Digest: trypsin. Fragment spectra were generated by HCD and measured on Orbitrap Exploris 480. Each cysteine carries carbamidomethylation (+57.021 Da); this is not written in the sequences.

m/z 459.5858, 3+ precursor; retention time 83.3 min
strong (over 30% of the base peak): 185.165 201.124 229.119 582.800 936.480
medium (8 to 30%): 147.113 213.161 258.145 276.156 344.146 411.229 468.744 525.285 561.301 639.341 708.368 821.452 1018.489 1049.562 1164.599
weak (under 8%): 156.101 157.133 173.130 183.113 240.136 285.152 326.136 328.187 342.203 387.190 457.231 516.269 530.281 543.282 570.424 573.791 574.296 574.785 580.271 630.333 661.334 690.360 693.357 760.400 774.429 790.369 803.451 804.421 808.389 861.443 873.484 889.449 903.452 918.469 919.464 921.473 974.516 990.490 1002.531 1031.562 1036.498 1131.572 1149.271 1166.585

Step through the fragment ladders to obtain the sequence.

Charge 3+ and m/z 459.5858 put the neutral mass of the precursor at 1375.736 Da.

y fragments, read from the C-terminus, starting with one water and one proton (19.018):
y1 147.113: +128.095 = K
y2 276.156: +129.043 = E
y4 561.301: +285.145 = a gap that may be E + R, or V + W (this step gives no order)
y5 708.368: +147.067 = F
y6 821.452: +113.084 = L/I
y7 936.480: +115.028 = D
y8 1049.562: +113.082 = L/I
y9 1164.599: +115.037 = D
Gap between the last y ion and the whole peptide (MH+): 212.14 = a gap that may be L/I + V (this step gives no order)

b series, reading in from the N-terminus, initial value a proton (1.007):
b2 213.161: +212.154 = a gap that may be L/I + V (this step gives no order)
b3 328.187: +115.026 = D

Sequence with mass gaps: <212.154>DLDLF<285.145>EK. L = Leu or Ile.

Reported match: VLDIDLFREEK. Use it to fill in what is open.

The gap of 212.154 is VL, calculated 212.152.
The gap of 285.145 is RE, calculated 285.144.
Calculated mass 1375.735 Da; observed 1375.736 Da.

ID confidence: almost certain
Assigned peaks:
147.11 y1
185.17 a2
201.12 int LD-CO
213.16 b2
229.12 int LD
258.15 y2-H2O
276.16 y2
328.19 b3
342.20 int LDI
344.15 int DID
387.19 y3-H2O
411.23 y6++
457.23 int LDID
468.74 y7++
525.29 y8++
561.30 y4
573.79 y9-H2O++
574.30 y9-H2O++ M+1
582.80 y9++
630.33 y10-H2O++
639.34 y10++
690.36 y5-H2O
708.37 y5
804.42 y6-NH3
821.45 y6
918.47 y7-H2O
919.46 y7-H2O M+1
936.48 y7
1031.56 y8-H2O
1049.56 y8
1164.60 y9